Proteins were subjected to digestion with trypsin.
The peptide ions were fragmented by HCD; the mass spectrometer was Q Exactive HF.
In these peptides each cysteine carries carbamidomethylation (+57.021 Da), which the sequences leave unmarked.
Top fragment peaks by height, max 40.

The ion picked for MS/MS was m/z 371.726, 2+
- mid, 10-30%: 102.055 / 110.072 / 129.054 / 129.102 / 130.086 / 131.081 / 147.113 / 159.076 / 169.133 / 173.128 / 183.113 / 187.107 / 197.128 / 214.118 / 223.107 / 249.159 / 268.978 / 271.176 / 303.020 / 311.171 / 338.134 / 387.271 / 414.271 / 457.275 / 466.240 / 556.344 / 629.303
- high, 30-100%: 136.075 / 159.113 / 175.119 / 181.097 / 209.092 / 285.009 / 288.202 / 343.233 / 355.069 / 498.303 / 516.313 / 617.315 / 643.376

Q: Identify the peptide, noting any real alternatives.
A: VSVNPVK [confident, 99%]

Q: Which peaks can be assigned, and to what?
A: 129.102 y1-H2O+; 130.086 y1-NH3+; 147.113 y1+; 159.113 a2+; 187.107 b2+; 311.171 internal VNP; 343.233 y3+; 457.275 y4+; 556.344 y5+; 643.376 y6+

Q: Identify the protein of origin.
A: Carboxyl-terminal-processing peptidase 2, chloroplastic (CTPA2, O23614, Arabidopsis thaliana), residues 299 to 305; the same sequence is also encoded elsewhere (other genes: 2).

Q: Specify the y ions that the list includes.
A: y1, y3, y4, y5 and y6.